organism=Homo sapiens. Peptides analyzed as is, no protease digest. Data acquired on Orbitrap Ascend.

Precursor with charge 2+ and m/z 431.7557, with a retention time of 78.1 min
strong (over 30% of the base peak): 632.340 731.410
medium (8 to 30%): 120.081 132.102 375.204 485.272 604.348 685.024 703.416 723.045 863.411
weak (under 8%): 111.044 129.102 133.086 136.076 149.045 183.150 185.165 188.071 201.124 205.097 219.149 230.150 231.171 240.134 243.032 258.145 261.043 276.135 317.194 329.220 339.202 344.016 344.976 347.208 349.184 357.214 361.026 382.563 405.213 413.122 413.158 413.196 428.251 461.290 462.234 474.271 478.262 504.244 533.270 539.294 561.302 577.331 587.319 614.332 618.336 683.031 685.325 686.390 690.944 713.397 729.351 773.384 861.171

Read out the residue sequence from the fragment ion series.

The precursor ion at m/z 431.7557 carries charge 2+, so its neutral mass is 861.497 Da.

b-ion ladder, read starting at the N-terminus, from a single proton (1.007):
b2 258.145: +257.138 = a mass that would fit E + K, or R + T
b3 357.214: +99.069 = V
b4 428.251: +71.037 = A
b5 485.272: +57.021 = G
b6 632.340: +147.068 = F
b7 731.410: +99.070 = V
Spacing between the final b ion and MH+ minus water: 113.08 = L/I

These singly charged ions give only part of the sequence: {257.138}VAGFVL. Read L as L or I.

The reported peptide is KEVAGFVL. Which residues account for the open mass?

KE accounts for the 257.138 gap (calc. 257.138).
Its calculated mass is 861.496 Da, and the precursor gives 861.497.

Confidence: almost certain, 99%
Peak assignments:
120.081  imm F
132.102  y1
205.097  int GF
230.150  a2
231.171  y2
240.134  b2-H2O
258.145  b2
276.135  int AGF
329.220  a3
339.202  b3-H2O
357.214  b3
375.204  int VAGF
428.251  b4
485.272  b5
604.348  a6
614.332  b6-H2O
632.340  b6
703.416  a7
713.397  b7-H2O
731.410  b7